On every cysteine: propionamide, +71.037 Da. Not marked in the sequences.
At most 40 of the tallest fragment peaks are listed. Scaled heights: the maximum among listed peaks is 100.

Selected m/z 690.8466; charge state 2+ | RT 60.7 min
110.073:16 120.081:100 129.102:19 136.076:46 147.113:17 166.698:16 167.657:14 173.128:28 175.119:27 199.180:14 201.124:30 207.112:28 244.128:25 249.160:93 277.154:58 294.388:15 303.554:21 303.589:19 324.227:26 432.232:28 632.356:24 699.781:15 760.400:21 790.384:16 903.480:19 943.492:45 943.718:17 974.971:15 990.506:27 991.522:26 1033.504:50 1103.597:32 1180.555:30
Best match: LSFGDTQTVWAR, 0.99
Modifications: none; Formula: C62H93N17O19; Calculated monoisotopic mass: 1379.6834 Da; Intensity explained: 35%; Residues whose order the peaks leave open: L1-S2, G4-T6, T8-V9, W10-A11
Annotated peaks: 120.081 is Imm-F; 173.128 is a2; 175.119 is y1; 201.124 is b2; 432.232 is y3; 632.356 is y5; 760.400 is y6; 1033.504 is y9; 1180.555 is y10

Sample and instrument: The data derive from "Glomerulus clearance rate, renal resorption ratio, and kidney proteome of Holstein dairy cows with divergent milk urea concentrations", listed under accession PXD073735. Species: Bos taurus. Sample details: strain: German Holstein; material: kidney cortex and medulla; medium: total mixed ration, 15% crude protein. Enzymatic digestion was performed using trypsin. Instrument used: Q Exactive HF.